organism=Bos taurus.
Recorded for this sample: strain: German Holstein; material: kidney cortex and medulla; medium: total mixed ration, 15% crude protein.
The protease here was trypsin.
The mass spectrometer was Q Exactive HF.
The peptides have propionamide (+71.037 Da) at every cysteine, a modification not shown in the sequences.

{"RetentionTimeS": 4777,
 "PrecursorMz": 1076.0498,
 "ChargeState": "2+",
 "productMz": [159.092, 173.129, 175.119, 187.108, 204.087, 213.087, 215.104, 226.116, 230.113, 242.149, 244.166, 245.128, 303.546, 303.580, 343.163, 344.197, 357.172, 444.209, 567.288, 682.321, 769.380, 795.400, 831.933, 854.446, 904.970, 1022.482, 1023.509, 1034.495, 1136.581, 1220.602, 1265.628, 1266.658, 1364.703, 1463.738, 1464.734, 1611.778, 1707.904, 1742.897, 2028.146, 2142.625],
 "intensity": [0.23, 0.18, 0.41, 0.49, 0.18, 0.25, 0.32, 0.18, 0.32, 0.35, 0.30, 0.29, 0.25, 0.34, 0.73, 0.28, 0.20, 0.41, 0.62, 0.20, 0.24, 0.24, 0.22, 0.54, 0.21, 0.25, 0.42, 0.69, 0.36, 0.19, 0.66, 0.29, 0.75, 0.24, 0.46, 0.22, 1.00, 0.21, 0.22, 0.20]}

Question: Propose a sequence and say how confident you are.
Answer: DVQTPFVVELEVLDGHEPK
Confidence: very strong, 99%
Competing matches: nothing close

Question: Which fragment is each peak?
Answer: a2 at 187.108 | b2 at 215.104 | internal QT at 230.113 | y2 at 244.166 | internal PF at 245.128 | b3 at 343.163 | internal PFV at 344.197 | b4 at 444.209 | y5 at 567.288 | y6 at 682.321 | b7-H2O at 769.380 | y7 at 795.400 | y15++ at 854.446 | y16++ at 904.970 | y9 at 1023.509 | y10 at 1136.581 | y11 at 1265.628 | y12 at 1364.703 | y15 at 1707.904

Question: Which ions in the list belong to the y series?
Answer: y2, y5, y6, y7, y9, y10, y11, y12, y15 and y16.

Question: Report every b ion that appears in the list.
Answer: b2, b3 and b4.

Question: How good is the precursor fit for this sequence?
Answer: The computed m/z is 1076.0521; the error is therefore -2.1 ppm.